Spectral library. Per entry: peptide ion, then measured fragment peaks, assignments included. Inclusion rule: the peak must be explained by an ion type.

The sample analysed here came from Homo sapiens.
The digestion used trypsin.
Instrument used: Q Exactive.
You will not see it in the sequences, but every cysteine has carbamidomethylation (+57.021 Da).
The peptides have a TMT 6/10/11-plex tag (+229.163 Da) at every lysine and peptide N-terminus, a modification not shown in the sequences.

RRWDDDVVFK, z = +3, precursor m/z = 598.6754
120.082 16 imm F
230.171 73 intact tag
376.276 43 y1
422.243 54 b4^2+
471.242 23 b5-NH3^2+
479.758 58 b5^2+
523.346 31 y2
528.759 40 b6-NH3^2+
537.271 100 b6^2+
593.001 48 parent-NH3^3+
721.481 40 y4
836.508 26 y5
941.473 12 b5-NH3
Estimated confidence: 99%

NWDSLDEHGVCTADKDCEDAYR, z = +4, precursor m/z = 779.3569
102.056 29 imm E
110.072 29 imm H
175.121 11 y1
230.171 48 intact tag
409.221 20 y3
613.787 26 b8^2+
642.299 32 b9^2+
645.321 13 b3
675.975 21 y15^3+
691.830 11 b10^2+
736.336 11 y10^2+
775.100 53 parent-NH3^4+
813.312 9 y6
845.449 12 b5
866.880 46 y12^2+
944.926 100 y14^2+
960.471 41 b6
1089.510 30 b7
Estimated confidence: 99%

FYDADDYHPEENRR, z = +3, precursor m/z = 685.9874
110.073 90 imm H
136.074 29 imm Y
157.110 5 y1-H2O
175.121 51 y1
230.172 34 intact tag
273.137 6 internal YH-CO
287.659 4 y4^2+
301.132 18 internal YH
349.245 5 a1
377.240 11 b1
392.193 8 y6-NH3^2+
400.707 38 y6^2+
445.264 5 y3
460.723 6 y7-NH3^2+
469.236 13 y7^2+
540.306 7 b2
550.769 88 y8^2+
608.281 35 y9^2+
626.292 21 internal PEENR
628.776 8 b8^2+
655.333 38 b3
680.313 17 parent-NH3^3+
701.313 32 y11^2+
783.381 42 y6-NH3
800.406 42 y6
840.364 10 y13^2+
841.398 29 b5
956.425 100 b6
1091.495 10 a7
1119.489 43 b7
Estimated confidence: 99%